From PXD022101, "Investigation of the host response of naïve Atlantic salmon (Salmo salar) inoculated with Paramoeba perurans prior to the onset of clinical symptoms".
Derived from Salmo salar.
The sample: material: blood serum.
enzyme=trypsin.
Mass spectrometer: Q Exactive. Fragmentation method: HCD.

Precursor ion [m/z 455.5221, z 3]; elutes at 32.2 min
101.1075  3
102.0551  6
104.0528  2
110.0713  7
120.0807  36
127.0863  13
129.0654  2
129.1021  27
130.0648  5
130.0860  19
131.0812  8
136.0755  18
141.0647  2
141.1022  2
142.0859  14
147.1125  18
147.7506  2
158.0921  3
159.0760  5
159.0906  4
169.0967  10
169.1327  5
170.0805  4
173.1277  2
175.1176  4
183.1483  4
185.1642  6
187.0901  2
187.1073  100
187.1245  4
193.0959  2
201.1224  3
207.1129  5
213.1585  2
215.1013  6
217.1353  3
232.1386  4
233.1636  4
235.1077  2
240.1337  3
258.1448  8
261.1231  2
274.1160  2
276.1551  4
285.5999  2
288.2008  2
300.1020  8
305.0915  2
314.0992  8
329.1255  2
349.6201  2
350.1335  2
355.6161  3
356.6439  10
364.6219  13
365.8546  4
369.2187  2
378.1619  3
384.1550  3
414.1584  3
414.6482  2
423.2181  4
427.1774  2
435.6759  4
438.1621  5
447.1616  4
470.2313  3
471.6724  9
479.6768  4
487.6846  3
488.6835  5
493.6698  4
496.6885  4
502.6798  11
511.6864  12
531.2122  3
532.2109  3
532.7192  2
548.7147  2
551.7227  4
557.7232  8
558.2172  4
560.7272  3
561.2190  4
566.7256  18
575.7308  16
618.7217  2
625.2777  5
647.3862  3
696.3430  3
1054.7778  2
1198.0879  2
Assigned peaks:
147.1125 y1 +K
276.1551 y2 +E
423.2181 y3 +F
625.2777 y5 +SD
496.6885 y8++ +SE(ca)I
532.2109 y9++ +A
575.7308 y10++ +S
384.1550 y10+++
215.1013 b2 +DV
129.1021 y1-H2O
130.0860 y1-NH3
258.1448 y2-H2O
130.0648 y2-NH3++
487.6846 y8-H2O++
566.7256 y10-H2O++
187.1073 a2
350.1335 int(SDF)
101.1075 imm. K
102.0551 imm. E
120.0807 imm. F
Candidate sequences:
- DVSASEISDFEK with a calcium ion in place of two protons (+37.947 Da) (unlocalised)	90%
Precursor neutral mass: 1363.544 Da